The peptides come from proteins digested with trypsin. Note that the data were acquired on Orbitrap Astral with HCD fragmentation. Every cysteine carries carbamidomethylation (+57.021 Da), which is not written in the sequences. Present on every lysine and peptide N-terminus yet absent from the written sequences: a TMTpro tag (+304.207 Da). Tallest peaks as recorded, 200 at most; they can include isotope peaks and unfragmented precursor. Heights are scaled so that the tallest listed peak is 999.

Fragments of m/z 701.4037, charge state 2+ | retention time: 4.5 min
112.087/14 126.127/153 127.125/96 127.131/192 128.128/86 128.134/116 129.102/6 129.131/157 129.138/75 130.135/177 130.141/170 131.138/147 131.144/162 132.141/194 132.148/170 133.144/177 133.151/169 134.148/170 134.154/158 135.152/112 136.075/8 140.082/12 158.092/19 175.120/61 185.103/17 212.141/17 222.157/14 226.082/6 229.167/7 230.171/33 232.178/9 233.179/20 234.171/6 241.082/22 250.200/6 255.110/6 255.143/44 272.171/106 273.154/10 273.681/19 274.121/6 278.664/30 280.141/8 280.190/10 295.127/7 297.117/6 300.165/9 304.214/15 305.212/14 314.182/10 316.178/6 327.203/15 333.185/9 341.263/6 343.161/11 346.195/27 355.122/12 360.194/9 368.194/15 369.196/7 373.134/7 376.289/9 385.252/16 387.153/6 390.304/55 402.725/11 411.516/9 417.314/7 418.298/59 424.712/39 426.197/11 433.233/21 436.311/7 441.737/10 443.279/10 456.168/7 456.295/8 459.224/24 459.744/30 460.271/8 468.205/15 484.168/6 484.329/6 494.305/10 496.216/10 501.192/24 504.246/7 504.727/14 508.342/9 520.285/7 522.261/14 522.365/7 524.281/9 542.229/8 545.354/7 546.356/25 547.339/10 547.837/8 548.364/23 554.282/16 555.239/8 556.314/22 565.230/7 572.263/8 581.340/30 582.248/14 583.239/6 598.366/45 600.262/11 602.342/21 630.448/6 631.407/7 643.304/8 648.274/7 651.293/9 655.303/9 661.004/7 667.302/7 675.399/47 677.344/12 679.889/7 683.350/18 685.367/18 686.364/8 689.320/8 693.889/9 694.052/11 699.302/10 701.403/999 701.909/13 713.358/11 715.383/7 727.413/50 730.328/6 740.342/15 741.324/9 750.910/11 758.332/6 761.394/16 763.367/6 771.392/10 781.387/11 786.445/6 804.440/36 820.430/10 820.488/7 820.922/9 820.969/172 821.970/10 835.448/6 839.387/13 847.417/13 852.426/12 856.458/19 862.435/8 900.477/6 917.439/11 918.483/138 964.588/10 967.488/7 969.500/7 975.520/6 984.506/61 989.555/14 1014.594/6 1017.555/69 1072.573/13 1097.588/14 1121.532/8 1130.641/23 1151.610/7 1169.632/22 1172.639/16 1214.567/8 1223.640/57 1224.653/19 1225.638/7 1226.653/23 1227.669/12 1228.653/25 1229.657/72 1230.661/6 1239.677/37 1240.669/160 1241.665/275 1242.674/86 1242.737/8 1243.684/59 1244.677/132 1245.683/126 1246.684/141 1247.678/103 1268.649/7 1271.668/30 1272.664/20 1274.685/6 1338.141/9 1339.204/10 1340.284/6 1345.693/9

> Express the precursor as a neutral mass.
By the relation M = (m/z − 1.00728) × 2, M is 1400.793 Da.

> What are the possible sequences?
#1 IQEENVIPR [confident, 99%]

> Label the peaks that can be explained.
112.09 (imm. R-NH3) | 126.13 (tag reporter) | 127.13 (tag reporter) | 127.13 (tag reporter) | 128.13 (tag reporter) | 128.13 (tag reporter) | 129.13 (tag reporter) | 129.14 (tag reporter) | 130.14 (tag reporter) | 130.14 (tag reporter) | 131.14 (tag reporter) | 131.14 (tag reporter) | 132.14 (tag reporter) | 132.15 (tag reporter) | 133.14 (tag reporter) | 133.15 (tag reporter) | 134.15 (tag reporter) | 134.15 (tag reporter) | 135.15 (tag reporter) | 158.09 (y1-NH3) | 175.12 (y1) | 255.14 (y2-NH3) | 272.17 (y2) | 305.21 (intact tag) | 327.20 (internal-NVI) | 343.16 (internal-ENV) | 355.12 (internal-EEN-H2O) | 373.13 (internal-EEN) | 385.25 (y3) | 387.15 (internal-QEE) | 390.30 (a1) | 418.30 (b1) | 484.33 (y4) | 501.19 (internal-QEEN) | 546.36 (b2) | 581.34 (y5-NH3) | 598.37 (y5) | 675.40 (b3) | 701.40 (p^2) | 701.91 (p^2 M+1) | 727.41 (y6) | 804.44 (b4) | 856.46 (y7) | 900.48 (b5-H2O) | 918.48 (b5) | 967.49 (y8-NH3) | 984.51 (y8) | 989.56 (a6) | 1017.56 (b6) | 1130.64 (b7)